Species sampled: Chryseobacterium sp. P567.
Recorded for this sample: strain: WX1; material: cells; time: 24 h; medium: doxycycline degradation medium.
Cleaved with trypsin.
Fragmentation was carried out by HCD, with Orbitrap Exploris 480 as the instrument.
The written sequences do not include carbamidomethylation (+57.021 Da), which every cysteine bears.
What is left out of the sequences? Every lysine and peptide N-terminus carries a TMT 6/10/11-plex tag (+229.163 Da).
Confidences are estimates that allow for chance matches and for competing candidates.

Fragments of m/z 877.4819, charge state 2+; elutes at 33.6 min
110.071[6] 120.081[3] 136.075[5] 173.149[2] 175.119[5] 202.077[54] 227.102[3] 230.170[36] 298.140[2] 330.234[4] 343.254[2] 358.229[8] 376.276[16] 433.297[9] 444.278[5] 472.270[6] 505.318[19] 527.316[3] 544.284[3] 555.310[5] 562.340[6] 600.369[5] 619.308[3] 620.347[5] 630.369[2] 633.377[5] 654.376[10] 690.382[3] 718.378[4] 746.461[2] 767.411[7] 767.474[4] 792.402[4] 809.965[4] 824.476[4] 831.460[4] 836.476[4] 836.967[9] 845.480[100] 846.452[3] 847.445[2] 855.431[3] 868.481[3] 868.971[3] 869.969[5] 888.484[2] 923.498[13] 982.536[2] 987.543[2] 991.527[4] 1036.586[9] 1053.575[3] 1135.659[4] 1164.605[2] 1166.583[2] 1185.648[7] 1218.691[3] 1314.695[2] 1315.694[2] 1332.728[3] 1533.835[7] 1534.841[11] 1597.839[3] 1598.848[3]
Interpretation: QNM[+15.9949]VIGVFDEK (almost certain)
Mods: oxidation on M3; Formula: C72[13C]8H130N16[15N]2O23S; Monoisotopic mass: 1752.9486 Da; Explained intensity: 60%; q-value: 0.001
Marked peaks: 376.276 (y1) | 505.318 (y2) | 620.347 (y3) | 767.411 (y4) | 923.498 (y6) | 1036.586 (y7) | 1135.659 (y8) | 358.229 (b1) | 472.270 (b2) | 619.308 (b3) | 718.378 (b4) | 831.460 (b5) | 888.484 (b6) | 987.543 (b7) | 1218.691 (y9-CH4SO) | 1332.728 (y10-CH4SO) | 555.310 (b3-CH4SO) | 654.376 (b4-CH4SO) | 1185.648 (b9-CH4SO) | 1314.695 (b10-CH4SO) | 330.234 (a1) | 444.278 (a2) | 690.382 (a4) | 845.480 (prec-CH4SO 2+) | 868.481 (prec-H2O 2+) | 868.971 (prec-NH3 2+) | 120.081 (Imm-F) | 230.170 (intact tag) | 1315.694 (b10-CH4SO M+1)